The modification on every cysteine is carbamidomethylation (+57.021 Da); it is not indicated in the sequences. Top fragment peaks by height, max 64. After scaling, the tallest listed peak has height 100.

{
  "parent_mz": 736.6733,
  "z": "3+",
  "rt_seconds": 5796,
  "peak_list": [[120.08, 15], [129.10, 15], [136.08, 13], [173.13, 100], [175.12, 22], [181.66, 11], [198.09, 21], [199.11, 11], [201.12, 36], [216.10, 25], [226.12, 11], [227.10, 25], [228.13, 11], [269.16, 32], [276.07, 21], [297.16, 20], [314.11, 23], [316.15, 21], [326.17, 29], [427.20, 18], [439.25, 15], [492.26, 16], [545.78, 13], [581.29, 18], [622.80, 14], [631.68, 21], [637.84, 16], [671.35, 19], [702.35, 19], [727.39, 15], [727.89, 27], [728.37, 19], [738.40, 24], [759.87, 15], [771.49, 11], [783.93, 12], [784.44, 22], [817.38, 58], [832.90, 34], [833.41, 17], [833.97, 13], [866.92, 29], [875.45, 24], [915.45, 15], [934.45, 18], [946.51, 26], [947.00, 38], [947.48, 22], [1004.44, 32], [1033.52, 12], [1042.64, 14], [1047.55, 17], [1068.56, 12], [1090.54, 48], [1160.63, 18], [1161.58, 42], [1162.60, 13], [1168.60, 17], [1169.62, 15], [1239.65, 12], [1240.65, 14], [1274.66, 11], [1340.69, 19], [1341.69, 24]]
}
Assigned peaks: 173.13 a2, 817.38 y14 2+, 1090.54 y9, 1161.58 y10, 201.12 b2, 1004.44 y17 2+, 866.92 y15 2+, 216.10 int. AGS, 875.45 y6, 738.40 y5, 175.12 y1, 198.09 int. AGS-H2O, 276.07 int. DC, 316.15 b3, 702.35 y12 2+, 581.29 y10 2+, 492.26 y3, 637.84 y11 2+, 759.87 y13 2+, 120.08 Imm-F, 545.78 y9 2+, 1033.52 y8, 1274.66 y11
Top hit: SLDCVDDELAGSAHFVW[+31.9898]VR, 90%
Elemental formula: C95H142N26O33S | Precursor error: +1.2 ppm | Explained intensity: 46% | Bonds covered: 14 of 18 | Protein: Probable fatty acid synthase Fas (Fatty acid synthetase) (fas, P95029) | Protein's organism: Mycobacterium tuberculosis | Residues whose order the peaks leave open: S1-L2, S12-A13, F15-V16, W17-V18

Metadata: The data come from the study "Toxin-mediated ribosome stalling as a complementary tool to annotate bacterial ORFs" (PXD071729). Organism: Mycobacterium tuberculosis H37Rv. Peptides were produced with trypsin as the protease. Instrument: Orbitrap Eclipse.